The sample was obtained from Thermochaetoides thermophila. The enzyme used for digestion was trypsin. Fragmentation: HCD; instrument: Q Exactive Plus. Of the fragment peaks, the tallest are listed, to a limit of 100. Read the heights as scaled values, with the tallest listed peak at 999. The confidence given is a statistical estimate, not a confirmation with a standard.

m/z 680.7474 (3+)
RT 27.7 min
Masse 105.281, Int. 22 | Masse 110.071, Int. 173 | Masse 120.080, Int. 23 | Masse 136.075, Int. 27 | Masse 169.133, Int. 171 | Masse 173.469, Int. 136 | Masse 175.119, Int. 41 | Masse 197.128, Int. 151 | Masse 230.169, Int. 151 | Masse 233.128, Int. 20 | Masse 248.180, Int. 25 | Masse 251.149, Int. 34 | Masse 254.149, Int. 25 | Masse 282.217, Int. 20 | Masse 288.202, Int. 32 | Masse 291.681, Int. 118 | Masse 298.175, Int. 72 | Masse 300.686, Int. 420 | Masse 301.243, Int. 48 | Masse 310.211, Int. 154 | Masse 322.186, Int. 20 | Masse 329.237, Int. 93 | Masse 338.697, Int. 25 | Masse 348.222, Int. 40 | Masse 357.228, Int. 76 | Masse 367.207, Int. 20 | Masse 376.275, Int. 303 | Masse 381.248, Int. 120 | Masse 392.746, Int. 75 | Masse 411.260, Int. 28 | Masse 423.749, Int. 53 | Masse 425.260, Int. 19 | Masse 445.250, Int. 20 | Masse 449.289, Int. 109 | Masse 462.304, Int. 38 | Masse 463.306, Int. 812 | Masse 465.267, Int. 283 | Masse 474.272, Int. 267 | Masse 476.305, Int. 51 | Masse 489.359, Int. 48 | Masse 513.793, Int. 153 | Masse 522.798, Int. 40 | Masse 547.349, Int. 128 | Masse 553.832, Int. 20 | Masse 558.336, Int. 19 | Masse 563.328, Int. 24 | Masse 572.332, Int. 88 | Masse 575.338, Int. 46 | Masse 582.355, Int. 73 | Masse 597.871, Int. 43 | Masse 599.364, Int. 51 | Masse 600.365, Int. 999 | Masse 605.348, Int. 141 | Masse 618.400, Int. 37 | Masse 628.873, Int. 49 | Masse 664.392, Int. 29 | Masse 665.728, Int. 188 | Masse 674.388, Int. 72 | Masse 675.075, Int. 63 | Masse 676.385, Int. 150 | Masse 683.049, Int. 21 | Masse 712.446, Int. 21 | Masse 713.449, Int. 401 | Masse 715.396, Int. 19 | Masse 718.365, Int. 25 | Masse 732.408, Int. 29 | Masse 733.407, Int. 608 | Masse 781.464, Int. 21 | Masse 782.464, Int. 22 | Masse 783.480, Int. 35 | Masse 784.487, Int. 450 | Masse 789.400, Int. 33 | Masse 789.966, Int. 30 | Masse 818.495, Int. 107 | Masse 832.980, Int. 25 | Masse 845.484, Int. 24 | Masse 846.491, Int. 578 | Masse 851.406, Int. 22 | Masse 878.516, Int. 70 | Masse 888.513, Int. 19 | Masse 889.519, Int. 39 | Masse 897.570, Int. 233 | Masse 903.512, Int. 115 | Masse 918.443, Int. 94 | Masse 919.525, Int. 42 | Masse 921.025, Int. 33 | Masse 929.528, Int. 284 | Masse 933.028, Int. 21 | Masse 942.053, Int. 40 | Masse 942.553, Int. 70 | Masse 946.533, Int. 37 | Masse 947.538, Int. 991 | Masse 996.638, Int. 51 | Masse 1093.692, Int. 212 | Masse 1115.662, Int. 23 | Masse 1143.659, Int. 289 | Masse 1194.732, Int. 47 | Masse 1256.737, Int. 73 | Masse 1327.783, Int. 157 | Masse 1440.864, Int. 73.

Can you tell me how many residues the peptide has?
Length: 15 residues.

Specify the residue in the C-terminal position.
The residue is lysine (K).

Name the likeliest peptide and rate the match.
(tmt)-VFEAGITPVLAIHSK(tmt)
Est. probability: 99%

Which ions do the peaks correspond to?
y1 +K(tmt) at 376.28, y2 +S at 463.31, y3 +H at 600.37, y3 2+ at 300.69, y4 +I at 713.45, y4 2+ at 357.23, y5 +A at 784.49, y5 2+ at 392.75, y6 +L at 897.57, y6 2+ at 449.29, y7 +V at 996.64, y8 +P at 1093.69, y8 2+ at 547.35, y9 +T at 1194.73, y9 2+ at 597.87, b1 +(tmt)-V at 329.24, b2 +F at 476.31, b3 +E at 605.35, b4 +A at 676.39, b5 +G at 733.41, b6 +I at 846.49, b7 +T at 947.54, b9 +PV at 1143.66, b10 +L at 1256.74, b11 +A at 1327.78, b12 +I at 1440.86, b14 2+ +HS at 832.98, y3-H2O at 582.36, y3-H2O 2+ at 291.68, y4-H2O 2+ at 348.22, b5-H2O at 715.40, b7-H2O at 929.53, a1 at 301.24, a6 at 818.50, a9 at 1115.66, parent-NH3 3+ at 675.08, int PV-CO at 169.13, int PV at 197.13, int IH at 251.15, int TPV at 298.18, int PVL at 310.21, int AIH at 322.19, int PVLA at 381.25, int ITPV at 411.26, imm. H at 110.07, imm. F at 120.08, tag ion at 230.17